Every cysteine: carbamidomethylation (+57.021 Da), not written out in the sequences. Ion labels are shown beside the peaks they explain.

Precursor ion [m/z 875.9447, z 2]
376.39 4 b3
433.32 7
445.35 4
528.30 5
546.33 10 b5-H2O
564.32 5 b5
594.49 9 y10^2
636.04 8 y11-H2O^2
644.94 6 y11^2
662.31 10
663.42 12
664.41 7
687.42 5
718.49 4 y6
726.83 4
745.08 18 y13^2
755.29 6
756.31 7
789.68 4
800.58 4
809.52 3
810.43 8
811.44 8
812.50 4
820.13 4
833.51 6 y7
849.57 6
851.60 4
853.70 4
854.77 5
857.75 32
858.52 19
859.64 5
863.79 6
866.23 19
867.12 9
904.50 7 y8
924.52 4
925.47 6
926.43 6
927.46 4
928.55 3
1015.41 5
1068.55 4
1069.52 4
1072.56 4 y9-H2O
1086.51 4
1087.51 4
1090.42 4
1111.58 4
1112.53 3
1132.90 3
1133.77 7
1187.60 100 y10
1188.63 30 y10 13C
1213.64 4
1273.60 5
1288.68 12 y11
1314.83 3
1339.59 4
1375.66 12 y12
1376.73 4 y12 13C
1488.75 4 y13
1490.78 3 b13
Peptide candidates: {"YVLSTPWADCLAINK": 0.99}
Modifications: only the fixed ones
Error: -0.7 ppm
Intensity explained: 46%
Neutral mass: 1749.875 Da

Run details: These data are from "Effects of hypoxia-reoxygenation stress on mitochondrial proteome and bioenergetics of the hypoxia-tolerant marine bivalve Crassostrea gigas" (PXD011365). Material from Magallana gigas was analysed. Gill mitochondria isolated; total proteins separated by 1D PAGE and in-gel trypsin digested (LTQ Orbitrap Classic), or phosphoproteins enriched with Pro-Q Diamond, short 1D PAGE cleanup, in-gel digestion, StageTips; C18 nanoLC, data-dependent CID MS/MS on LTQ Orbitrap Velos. Experimental condition: material: gill mitochondria; extract: phosphoprotein-enriched mitochondrial proteins. The protease here was trypsin. MS2 resolution: low (0.5 m/z tolerance).